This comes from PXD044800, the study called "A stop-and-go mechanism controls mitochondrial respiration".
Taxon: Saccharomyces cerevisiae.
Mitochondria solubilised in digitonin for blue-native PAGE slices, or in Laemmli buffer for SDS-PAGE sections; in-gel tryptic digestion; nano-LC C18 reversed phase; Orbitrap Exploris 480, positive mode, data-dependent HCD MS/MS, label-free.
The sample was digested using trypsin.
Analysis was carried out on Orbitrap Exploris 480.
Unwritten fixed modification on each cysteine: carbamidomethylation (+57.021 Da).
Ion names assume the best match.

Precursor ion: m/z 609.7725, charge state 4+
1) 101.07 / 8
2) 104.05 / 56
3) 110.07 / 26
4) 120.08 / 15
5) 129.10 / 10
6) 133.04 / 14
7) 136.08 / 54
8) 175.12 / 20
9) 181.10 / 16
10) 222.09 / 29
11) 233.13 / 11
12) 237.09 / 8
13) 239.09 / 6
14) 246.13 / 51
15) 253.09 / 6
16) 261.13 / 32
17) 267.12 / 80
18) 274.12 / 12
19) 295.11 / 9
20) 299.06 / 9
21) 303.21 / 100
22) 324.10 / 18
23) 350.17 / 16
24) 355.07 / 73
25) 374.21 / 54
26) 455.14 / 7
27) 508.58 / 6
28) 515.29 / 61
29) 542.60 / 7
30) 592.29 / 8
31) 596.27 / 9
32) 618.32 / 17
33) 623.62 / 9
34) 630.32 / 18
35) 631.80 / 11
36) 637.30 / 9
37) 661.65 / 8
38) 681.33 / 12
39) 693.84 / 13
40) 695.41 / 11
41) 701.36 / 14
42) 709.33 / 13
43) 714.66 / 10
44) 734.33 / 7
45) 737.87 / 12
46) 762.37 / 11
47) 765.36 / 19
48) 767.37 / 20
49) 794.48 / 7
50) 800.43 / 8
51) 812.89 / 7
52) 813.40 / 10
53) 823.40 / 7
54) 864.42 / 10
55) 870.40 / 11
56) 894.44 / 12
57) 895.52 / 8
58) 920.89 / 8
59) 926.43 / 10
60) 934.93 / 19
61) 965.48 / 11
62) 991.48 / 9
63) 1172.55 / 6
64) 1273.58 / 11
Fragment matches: y1 +R 175.12; y2 +K 303.21; y4 +PD 515.29; y5 +D 630.32; y6 +H 767.37; y9 +QNY 1172.55; y10 +T 1273.58; y10^2 637.30; y11^2 +L 693.84; y12^2 +H 762.37; y12^3 508.58; y13^2 +T 812.89; y14^2 +D 870.40; y15^2 +E 934.93; y15^3 623.62; y16^2 +I 991.48; y17^3 +C 714.66; b2 +MY 295.11; b3 +C 455.14; y15-NH3^2 926.43; a2 267.12; int. CI-CO 246.13; int. HD 253.09; int. CI 274.12; int. YC 324.10; imm. Q 101.07; imm. M 104.05; imm. H 110.07; imm. C(cam) 133.04; imm. Y 136.08; y13^2 iso1 813.40
Peptide: MYCIEDTHLTQNYHDPDKR
Probability correct: 99%
Chemical formula: C103H154N30O35S2
Theoretical neutral mass: 2435.0634 Da
Cleavages seen: 14 of 18
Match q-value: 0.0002
Measured neutral mass: 2435.061 Da
Order not shown by the fragments: M1-Y2, Q11-Y13, P16-D17